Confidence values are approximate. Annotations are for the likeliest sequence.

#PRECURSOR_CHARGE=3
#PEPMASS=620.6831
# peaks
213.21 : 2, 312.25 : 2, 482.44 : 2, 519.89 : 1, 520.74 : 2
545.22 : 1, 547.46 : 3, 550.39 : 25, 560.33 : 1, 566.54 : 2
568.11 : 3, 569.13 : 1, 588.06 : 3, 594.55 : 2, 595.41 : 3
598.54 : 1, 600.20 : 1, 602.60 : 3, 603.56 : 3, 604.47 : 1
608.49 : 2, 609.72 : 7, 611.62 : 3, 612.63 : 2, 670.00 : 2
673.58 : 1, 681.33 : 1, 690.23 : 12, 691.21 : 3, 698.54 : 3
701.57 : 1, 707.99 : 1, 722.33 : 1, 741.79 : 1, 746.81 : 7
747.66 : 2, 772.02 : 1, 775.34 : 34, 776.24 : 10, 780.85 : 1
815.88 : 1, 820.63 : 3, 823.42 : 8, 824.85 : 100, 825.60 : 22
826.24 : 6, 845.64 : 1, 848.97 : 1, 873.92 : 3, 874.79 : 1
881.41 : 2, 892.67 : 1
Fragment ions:
* 690.23 = y12++
* 775.34 = y14++ +GI
* 824.85 = y15++ +V
* 550.39 = y15+++
* 213.21 = b2 +VI
ID: VIVGIENPHDIIVQSAR
Conf.: 99%
Could also be: nothing close
Modifications: none | Matched intensity: 57% | Bonds covered: 3 of 16 | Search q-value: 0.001 | Stretches of unproven order: V1-I2, G4-I5, E6-R17

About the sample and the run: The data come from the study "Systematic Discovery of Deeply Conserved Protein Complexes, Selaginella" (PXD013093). The material is from Selaginella moellendorffii. Proteins were digested with trypsin. Instrument = Orbitrap Fusion Lumos. Expect fragment mass errors of up to 0.5 m/z.